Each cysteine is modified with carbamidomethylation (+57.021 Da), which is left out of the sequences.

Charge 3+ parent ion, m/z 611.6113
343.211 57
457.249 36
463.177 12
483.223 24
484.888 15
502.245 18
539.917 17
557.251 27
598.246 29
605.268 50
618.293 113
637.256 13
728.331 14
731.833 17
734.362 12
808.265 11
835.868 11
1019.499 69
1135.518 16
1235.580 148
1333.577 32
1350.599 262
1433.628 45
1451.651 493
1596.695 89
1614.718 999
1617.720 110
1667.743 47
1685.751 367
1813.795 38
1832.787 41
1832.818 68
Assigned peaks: 343.211 is y3 | 457.249 is y4 | 734.362 is y6 | 1019.499 is y8 | 1235.580 is y10 | 618.293 is y10++ | 1350.599 is y11 | 1451.651 is y12 | 1614.718 is y13 | 1685.751 is y14 | 483.223 is b4 | 598.246 is b5 | 1333.577 is y11-NH3 | 1433.628 is y12-H2O | 1596.695 is y13-H2O | 1667.743 is y14-H2O | 1832.818 is p
Rank 1: FAYTDTDRENYNPAR
Confidence in the match: 0.99
Elemental formula: C79H113N23O28; Calculated monoisotopic mass: 1831.8125 Da; Intensity explained: 88%; Bonds covered: 9 of 14; Protein match: Vitamin B12 receptor (CCNA_01826, A0A0H3C7I0); Residues: 297-311; Measured neutral mass: 1831.812 Da

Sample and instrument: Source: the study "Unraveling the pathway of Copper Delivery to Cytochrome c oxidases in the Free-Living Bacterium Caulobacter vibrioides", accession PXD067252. The sample under study is from Caulobacter vibrioides NA1000. Protein digestion was performed with trypsin. Data were collected on timsTOF Pro.